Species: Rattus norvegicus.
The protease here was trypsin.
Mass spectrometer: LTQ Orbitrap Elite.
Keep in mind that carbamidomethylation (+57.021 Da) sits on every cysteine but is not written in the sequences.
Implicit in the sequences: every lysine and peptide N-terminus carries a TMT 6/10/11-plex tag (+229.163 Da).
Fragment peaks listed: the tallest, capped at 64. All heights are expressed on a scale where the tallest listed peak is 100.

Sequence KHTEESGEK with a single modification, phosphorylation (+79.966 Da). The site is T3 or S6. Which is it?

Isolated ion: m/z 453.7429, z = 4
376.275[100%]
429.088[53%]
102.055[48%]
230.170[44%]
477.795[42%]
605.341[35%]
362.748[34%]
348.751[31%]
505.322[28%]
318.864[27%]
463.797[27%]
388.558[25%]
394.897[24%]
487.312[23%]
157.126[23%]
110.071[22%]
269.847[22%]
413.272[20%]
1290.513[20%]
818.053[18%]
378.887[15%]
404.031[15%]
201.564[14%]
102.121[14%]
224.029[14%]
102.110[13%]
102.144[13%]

Ion evidence (b4+++ at 318.864, b3++ at 413.272 and b4++ at 477.795) fits S6, not T3. The modification sits at S6, so the peptide is KHTEES[+79.9663]GEK.

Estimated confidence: firm
Marked peaks: y1+ = 376.275; y2+ = 505.322; b2++ = 362.748; b3++ = 413.272; b4++ = 477.795; b4+++ = 318.864; y2-H2O+ = 487.312; b7-H3PO4++ = 605.341; E immonium = 102.055; H immonium = 110.071; whole tag = 230.170